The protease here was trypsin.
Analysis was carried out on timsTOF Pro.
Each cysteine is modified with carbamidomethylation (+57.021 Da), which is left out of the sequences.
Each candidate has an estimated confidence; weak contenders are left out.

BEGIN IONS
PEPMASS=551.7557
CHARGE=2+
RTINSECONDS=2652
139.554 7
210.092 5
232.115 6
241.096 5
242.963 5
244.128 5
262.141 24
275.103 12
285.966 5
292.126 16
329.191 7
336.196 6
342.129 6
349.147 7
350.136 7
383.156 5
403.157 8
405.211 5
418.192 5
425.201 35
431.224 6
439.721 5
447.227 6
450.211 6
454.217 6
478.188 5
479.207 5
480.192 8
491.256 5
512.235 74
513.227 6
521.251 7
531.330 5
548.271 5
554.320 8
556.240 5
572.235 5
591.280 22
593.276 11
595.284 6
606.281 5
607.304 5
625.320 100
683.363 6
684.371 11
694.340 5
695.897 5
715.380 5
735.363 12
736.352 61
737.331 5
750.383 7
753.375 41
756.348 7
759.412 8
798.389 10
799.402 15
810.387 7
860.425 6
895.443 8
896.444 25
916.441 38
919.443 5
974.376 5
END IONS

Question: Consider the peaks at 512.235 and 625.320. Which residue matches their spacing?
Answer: A gap of 113.085 fits leucine or isoleucine (L/I), residue mass 113.084.

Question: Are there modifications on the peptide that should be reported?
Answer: No, none to report.

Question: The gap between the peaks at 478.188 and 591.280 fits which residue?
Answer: Measured gap 113.092 versus residue mass 113.084: a match to leucine or isoleucine (L/I).

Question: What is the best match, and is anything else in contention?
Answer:
1) GEYQLSYDK | 99%

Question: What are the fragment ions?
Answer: 244.13 is y2-H2O, 262.14 is y2, 350.14 is b3, 405.21 is YQL internal, 425.20 is y3, 450.21 is y7-NH3 2+, 478.19 is b4, 512.24 is y4, 591.28 is b5, 607.30 is y5-H2O, 625.32 is y5, 735.36 is y6-H2O, 736.35 is y6-NH3, 753.38 is y6, 916.44 is y7

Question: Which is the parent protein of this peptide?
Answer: Probable mitochondrial import receptor subunit tom70 (tom70, O14217), residues 323 to 331.